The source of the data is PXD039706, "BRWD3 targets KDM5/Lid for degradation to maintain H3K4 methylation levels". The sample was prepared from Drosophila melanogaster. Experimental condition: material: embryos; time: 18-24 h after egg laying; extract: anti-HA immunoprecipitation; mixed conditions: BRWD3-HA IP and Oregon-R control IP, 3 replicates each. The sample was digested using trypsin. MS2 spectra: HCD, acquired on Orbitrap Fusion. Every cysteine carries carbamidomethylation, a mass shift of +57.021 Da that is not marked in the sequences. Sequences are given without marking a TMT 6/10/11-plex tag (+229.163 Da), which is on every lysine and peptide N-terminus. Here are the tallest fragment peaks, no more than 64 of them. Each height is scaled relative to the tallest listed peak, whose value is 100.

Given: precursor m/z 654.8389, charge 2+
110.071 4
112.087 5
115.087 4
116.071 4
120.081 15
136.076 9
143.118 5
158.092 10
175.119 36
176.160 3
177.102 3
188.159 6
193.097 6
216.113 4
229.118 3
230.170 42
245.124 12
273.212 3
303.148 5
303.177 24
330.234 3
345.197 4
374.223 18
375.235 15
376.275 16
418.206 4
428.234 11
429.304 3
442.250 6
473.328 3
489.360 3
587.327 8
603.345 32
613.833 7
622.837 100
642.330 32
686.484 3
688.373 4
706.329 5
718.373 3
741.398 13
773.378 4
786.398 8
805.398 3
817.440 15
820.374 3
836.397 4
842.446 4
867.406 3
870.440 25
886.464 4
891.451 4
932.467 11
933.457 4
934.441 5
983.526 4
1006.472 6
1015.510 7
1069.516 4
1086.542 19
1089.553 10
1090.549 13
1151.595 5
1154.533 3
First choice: M(ox)DVDVEISR
Assignment confidence: confident
Runners-up: nothing close
Chemical formula: C51[13C]4H94N13[15N]O20S
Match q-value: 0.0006
From protein: Apolipophorins (apolpp, Q9V496)
Organism: Drosophila melanogaster
Measured neutral mass: 1307.663 Da
Order not shown by the fragments: I7-S8
Annotated peaks: Imm-R-NH3 112.087 | y1-NH3+ 158.092 | y1+ 175.119 | intact tag 230.170 | y2-NH3+ 245.124 | y3+ 375.235 | b2-CH4SO+ 428.234 | y5+ 603.345 | prec-CH4SO++ 622.837 | b4-CH4SO+ 642.330 | b4+ 706.329 | y6+ 718.373 | b5-CH4SO+ 741.398 | b5+ 805.398 | y7+ 817.440 | b6-CH4SO+ 870.440 | y8+ 932.467 | b6+ 934.441 | b7-CH4SO+ 983.526